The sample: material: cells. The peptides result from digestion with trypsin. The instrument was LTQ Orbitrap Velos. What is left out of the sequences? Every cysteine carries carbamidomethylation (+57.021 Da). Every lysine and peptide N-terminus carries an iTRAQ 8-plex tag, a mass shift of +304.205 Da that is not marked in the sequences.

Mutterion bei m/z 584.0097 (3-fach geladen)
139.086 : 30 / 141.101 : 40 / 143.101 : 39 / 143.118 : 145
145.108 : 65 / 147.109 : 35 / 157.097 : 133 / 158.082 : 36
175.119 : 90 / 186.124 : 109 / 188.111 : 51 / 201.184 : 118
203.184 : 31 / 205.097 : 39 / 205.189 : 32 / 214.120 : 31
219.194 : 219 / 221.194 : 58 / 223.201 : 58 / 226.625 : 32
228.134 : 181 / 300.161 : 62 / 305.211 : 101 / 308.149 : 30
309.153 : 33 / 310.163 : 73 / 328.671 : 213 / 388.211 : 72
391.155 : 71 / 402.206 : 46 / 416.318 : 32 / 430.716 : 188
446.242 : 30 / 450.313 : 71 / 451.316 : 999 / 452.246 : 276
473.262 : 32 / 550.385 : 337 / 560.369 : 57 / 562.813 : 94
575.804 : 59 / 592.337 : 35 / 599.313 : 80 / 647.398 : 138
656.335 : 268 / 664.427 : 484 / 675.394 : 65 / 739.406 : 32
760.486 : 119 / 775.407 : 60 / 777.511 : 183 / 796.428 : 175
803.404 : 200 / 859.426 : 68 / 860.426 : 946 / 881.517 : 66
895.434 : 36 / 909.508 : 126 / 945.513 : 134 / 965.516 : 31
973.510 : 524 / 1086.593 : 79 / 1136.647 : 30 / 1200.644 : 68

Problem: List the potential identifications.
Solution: M(ox)FGFGILNVK
Confidence: near certain, 99%

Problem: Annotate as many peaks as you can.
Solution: {"451.316": "y1", "860.426": "b5", "973.510": "b6", "664.427": "y3", "550.385": "y2", "452.246": "b1", "656.335": "b3", "803.404": "b4", "777.511": "y4", "228.134": "internal-LN", "796.428": "b5-CH4SO", "647.398": "y3-NH3", "945.513": "a6", "909.508": "b6-CH4SO", "760.486": "y4-NH3", "186.124": "internal-NV-CO", "305.211": "intact tag", "599.313": "b2", "1086.593": "b7", "1200.644": "b8", "775.407": "a4", "205.097": "internal-FG", "592.337": "b3-CH4SO", "739.406": "b4-CH4SO", "214.120": "internal-NV"}

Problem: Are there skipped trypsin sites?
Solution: There are none.